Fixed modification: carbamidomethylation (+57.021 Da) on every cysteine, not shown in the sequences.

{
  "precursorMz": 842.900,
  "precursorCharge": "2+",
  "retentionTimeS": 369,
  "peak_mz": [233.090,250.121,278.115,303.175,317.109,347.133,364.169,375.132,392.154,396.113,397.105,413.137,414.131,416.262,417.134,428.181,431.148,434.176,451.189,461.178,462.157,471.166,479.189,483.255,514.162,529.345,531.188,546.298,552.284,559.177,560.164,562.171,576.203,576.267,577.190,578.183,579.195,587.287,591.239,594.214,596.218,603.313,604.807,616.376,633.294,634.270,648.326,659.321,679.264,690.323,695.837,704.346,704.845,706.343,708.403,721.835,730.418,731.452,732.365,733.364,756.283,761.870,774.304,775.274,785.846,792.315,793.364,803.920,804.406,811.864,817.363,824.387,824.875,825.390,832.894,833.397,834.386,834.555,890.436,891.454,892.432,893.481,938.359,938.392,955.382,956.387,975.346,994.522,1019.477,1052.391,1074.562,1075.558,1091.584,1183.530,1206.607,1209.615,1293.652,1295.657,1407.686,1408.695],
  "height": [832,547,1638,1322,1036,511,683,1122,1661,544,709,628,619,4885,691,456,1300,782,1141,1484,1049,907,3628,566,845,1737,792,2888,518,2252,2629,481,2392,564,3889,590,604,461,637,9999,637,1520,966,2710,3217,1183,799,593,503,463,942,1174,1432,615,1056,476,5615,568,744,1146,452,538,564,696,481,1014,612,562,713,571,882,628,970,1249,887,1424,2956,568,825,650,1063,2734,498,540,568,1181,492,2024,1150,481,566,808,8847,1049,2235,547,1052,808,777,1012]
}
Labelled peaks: 303.175: y2+ +QR, 416.262: y3+ +L, 529.345: y4+ +I, 616.376: y5+ +S, 730.418: y6+ +N, 893.481: y7+ +Y, 994.522: y8+ +T, 1091.584: y9+ +P, 546.298: y9++, 1206.607: y10+ +D, 1293.652: y11+ +S, 1407.686: y12+ +N, 704.346: y12++, 278.115: b2+ +YN, 392.154: b3+ +N, 479.189: b4+ +S, 594.214: b5+ +D, 792.315: b7+ +PT, 955.382: b8+ +Y, 1074.562: y9-NH3+, 695.837: y12-NH3++, 375.132: b3-NH3+, 461.178: b4-H2O+, 462.157: b4-NH3+, 576.203: b5-H2O+, 577.190: b5-NH3+, 774.304: b7-H2O+, 938.359: b8-NH3+, 1052.391: b9-NH3+, 250.121: a2+, 834.386: prec-NH3++, 317.109: int. NSD, 431.148: int. NNSD, 704.845: y12++ M+1, 1408.695: y12+ M+1
Likeliest peptide: YNNSDPTYNSILQR 99%
Mods: none
Calculated mass: 1683.7853 Da
Species: Acetivibrio thermocellus
Observed mass: 1683.785 Da
Specificity: one end was not made by the enzyme
Residues the ladder does not order: Y1-N2, Q13-R14

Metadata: The biological material was derived from Acetivibrio thermocellus DSM 2360. The sample: strain: DSM 2360; material: secretome; medium: MTC medium with cellobiose. The digest was prepared with trypsin. For these measurements the instrument was timsTOF HT.